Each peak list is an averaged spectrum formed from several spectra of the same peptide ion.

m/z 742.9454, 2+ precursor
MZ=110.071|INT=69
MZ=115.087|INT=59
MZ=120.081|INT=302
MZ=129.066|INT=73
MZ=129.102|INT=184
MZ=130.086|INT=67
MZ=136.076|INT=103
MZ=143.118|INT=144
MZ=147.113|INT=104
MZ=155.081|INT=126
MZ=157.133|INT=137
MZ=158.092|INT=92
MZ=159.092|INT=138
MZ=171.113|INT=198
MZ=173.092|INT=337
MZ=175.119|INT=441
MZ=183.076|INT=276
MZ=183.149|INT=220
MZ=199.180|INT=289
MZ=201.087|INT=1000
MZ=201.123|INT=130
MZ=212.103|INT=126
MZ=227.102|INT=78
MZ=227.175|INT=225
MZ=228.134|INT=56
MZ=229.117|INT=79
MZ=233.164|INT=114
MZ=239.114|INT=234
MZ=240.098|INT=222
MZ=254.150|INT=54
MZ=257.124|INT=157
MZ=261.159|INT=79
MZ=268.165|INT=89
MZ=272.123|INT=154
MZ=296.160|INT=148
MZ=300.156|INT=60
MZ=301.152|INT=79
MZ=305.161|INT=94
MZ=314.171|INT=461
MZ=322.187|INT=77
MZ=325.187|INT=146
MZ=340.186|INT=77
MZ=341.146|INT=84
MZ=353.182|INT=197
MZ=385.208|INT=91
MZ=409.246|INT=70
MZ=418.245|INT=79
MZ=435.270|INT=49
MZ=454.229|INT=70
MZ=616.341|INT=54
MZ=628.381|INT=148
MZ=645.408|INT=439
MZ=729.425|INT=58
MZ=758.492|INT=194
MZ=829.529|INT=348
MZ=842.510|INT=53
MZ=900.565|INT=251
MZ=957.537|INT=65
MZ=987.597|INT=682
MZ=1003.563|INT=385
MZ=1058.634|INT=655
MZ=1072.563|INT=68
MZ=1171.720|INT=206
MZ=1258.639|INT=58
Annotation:
  175.119 y1 +R
  322.187 y2 +F
  435.270 y3 +L
  645.408 y5 +PL
  758.492 y6 +L
  829.529 y7 +A
  900.565 y8 +A
  987.597 y9 +S
  1058.634 y10 +A
  1171.720 y11 +L
  201.087 b2 +EA
  314.171 b3 +L
  158.092 y1-NH3
  305.161 y2-NH3
  418.245 y3-NH3
  628.381 y5-NH3
  183.076 b2-H2O
  296.160 b3-H2O
  409.246 b4-H2O
  173.092 a2
  199.180 int(LL-CO)
  227.175 int(LL)
  233.164 int(LF-CO)
  261.159 int(LF)
  301.152 int(ASAA)
  120.081 imm. F
Top hit: EALLASAALPLLFR
Certainty: secure, 99%
Mods: none
Formula: C70H117N17O18
Intensity explained: 62%
Residues whose order the peaks leave open: E1-A2, P10-L11

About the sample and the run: This one is from Escherichia coli. The peptide ions were fragmented by HCD.